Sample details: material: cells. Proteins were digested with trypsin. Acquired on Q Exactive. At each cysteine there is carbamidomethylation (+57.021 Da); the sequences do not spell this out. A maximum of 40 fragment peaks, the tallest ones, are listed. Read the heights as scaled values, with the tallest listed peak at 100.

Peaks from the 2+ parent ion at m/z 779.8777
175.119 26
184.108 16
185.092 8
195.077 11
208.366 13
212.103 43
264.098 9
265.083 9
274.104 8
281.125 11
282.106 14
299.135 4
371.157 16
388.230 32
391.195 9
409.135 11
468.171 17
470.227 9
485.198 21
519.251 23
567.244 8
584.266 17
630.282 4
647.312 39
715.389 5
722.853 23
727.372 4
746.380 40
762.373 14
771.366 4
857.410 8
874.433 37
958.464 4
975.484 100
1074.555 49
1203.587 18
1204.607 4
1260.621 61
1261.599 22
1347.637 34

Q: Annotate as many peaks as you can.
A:
975.484 y(8)
1260.621 y(11)
1074.555 y(9)
212.103 b(2)
746.380 y(6)
647.312 y(5)
874.433 y(7)
1347.637 y(12)
175.119 y(1)
722.853 y(13)^2+
519.251 y(4)
485.198 b(5)
1203.587 y(10)
468.171 b(5)-17
584.266 b(6)
371.157 internal PSGE
184.108 a(2)
282.106 b(3)-17
281.125 b(3)-18
195.077 b(2)-17
391.195 y(3)
470.227 internal PSGEV
274.104 internal SGE
567.244 b(6)-17
857.410 y(7)-17
185.092 internal PS
630.282 y(5)-17
299.135 b(3)
958.464 y(8)-17
771.366 precursor-17^2+

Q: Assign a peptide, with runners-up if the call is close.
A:
* NPSGEVTQVQQTDR (0.99)

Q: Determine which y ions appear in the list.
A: y1, y3, y4, y5, y6, y7, y8, y9, y10, y11, y12 and y13.

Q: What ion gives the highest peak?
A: m/z 975.484 is due to y(8), that is, the last 8 residues (TQVQQTDR), charge 1+.

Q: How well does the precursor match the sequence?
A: The error is +1.6 ppm relative to the theoretical m/z of 779.8764.